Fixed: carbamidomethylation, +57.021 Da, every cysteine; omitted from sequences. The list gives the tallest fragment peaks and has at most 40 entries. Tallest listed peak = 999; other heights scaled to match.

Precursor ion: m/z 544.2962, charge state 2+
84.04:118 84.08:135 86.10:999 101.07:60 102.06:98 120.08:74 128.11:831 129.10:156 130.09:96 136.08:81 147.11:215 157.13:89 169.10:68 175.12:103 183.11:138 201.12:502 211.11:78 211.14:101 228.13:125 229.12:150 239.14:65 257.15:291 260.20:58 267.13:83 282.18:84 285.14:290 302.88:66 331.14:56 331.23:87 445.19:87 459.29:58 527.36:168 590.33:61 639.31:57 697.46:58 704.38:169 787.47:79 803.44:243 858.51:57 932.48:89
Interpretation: [+42.0106]-LEVNMQALK (0.85)
Precursor error: +3.2 ppm
Intensity explained: 78%
Backbone bonds with an ion: 8 of 8
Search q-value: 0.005
Measured neutral mass: 1086.578 Da
What each peak is:
84.04 118 imm E-H2O
84.08 135 imm K-NH3
86.10 999 imm L/I
101.07 60 imm Q
102.06 98 imm E
120.08 74 n/a
128.11 831 a1
129.10 156 y1-H2O
130.09 96 y1-NH3
136.08 81 n/a
147.11 215 y1
157.13 89 n/a
169.10 68 n/a
175.12 103 n/a
183.11 138 n/a
201.12 502 int. EV-CO
211.11 78 int. EV-H2O
211.14 101 n/a
228.13 125 n/a
229.12 150 int. EV
239.14 65 n/a
257.15 291 a2
260.20 58 y2
267.13 83 b2-H2O
282.18 84 n/a
285.14 290 b2
302.88 66 n/a
331.14 56 int. MQA
331.23 87 y3
445.19 87 int. NMQA
459.29 58 y4
527.36 168 n/a
590.33 61 y5
639.31 57 n/a
697.46 58 n/a
704.38 169 y6
787.47 79 n/a
803.44 243 y7
858.51 57 n/a
932.48 89 y8

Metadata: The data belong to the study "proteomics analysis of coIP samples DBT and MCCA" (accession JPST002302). organism=Mus musculus. Peptides were produced with trypsin as the protease. Measured on Q Exactive (HCD).